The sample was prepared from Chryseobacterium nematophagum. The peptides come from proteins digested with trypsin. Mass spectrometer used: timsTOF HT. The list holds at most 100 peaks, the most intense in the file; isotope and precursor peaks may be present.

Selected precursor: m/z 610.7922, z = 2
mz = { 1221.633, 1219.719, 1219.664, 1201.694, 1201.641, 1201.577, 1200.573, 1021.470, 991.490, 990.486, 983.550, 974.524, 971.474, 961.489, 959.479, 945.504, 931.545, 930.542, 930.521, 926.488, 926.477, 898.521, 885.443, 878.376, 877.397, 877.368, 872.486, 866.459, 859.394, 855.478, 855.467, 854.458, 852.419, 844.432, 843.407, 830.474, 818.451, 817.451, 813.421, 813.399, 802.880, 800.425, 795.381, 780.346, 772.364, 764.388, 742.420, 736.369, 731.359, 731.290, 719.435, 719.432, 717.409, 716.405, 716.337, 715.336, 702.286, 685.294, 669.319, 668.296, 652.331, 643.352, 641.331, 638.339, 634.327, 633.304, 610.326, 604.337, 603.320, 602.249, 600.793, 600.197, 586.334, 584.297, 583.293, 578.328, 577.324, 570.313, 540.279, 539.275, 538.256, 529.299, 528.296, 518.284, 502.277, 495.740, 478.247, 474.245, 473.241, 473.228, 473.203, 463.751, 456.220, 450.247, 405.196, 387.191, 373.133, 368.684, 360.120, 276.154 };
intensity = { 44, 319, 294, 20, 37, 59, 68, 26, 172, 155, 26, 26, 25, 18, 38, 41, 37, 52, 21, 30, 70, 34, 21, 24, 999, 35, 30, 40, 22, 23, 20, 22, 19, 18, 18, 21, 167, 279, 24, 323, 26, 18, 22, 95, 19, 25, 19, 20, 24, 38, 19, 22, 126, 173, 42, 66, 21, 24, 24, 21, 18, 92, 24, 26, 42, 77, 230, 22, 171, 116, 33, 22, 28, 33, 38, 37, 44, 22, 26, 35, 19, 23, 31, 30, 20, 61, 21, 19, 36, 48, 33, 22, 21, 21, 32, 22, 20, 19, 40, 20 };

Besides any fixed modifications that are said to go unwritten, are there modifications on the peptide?
Yes, this peptide has oxidation on M5.

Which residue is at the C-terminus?
Lysine [K].

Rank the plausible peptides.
{"TELPM[+15.9949]DIEEK": 0.99}

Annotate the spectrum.
276.154 (y2) | 405.196 (y3) | 518.284 (y4) | 633.304 (y5) | 780.346 (y6) | 877.397 (y7) | 990.486 (y8) | 495.740 (y8++) | 387.191 (y3-H2O) | 813.399 (y7-CH4SO) | 859.394 (y7-H2O) | 926.477 (y8-CH4SO) | 685.294 (b6-H2O) | 360.120 (internal PM[+15.9949]D) | 473.203 (internal LPM[+15.9949]D) | 602.249 (internal PM[+15.9949]DIE) | 731.290 (internal PM[+15.9949]DIEE) | 991.490 (y8 iso1)

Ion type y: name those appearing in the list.
y2, y3, y4, y5, y6, y7 and y8.

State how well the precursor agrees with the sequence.
The deviation from the calculated m/z of 610.7894 is +4.6 ppm.

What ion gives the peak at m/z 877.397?
m/z 877.397 is assigned as y7, that is, the last 7 residues (PMDIEEK), charge 1+.